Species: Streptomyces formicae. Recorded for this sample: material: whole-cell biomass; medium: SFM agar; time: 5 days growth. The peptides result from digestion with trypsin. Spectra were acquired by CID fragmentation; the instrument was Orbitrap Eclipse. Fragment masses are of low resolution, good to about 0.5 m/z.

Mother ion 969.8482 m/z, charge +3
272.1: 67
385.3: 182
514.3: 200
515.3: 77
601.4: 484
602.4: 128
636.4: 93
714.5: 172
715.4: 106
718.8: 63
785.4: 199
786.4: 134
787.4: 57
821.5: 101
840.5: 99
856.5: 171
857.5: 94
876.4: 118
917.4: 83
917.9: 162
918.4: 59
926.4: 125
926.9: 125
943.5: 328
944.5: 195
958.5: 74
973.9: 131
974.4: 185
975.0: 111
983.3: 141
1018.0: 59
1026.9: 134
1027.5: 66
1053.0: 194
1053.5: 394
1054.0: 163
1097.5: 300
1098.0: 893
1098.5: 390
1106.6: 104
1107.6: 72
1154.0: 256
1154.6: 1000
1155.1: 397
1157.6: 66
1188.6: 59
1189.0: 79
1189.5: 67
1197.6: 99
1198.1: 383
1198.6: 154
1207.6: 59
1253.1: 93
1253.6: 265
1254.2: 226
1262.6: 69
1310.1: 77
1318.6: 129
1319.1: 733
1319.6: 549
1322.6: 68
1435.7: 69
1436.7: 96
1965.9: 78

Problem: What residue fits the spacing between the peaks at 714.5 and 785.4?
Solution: The gap equals 70.9 and corresponds to alanine (A), which has a residue mass of 71.0.

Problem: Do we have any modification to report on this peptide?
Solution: Yes; a TMTpro tag on the N-terminus.

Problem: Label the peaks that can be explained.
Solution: 272.1 [y2 +PR] | 385.3 [y3 +L] | 514.3 [y4 +E] | 601.4 [y5 +S] | 714.5 [y6 +L] | 785.4 [y7 +A] | 856.5 [y8 +A] | 943.5 [y9 +S] | 1157.6 [y11 +TL] | 958.5 [y18^2+] | 636.4 [b3 +[TMTpro]-ALF] | 821.5 [b5 +GQ] | 1106.6 [b8 +GDL] | 1207.6 [b9 +T] | 1322.6 [b10 +D] | 1435.7 [b11 +L] | 840.5 [b13^2+ +DE] | 876.4 [b14^2+ +A] | 926.9 [b15^2+ +T] | 983.3 [b16^2+ +L] | 1026.9 [b17^2+ +S] | 1098.0 [b19^2+ +AA] | 1154.6 [b20^2+ +L] | 1198.1 [b21^2+ +S] | 1262.6 [b22^2+ +E] | 1319.1 [b23^2+ +L] | 917.4 [b15-18^2+] | 1053.5 [b18-18^2+] | 1188.6 [b21-18^2+] | 1253.1 [b22-18^2+] | 515.3 [y4 iso1] | 602.4 [y5 iso1] | 857.5 [y8 iso1] | 944.5 [y9 iso1] | 1107.6 [b8 iso1]

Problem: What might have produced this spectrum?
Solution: [TMTpro]-ALFGQGDLTDLDEATLSAALSELPR
How sure: 99%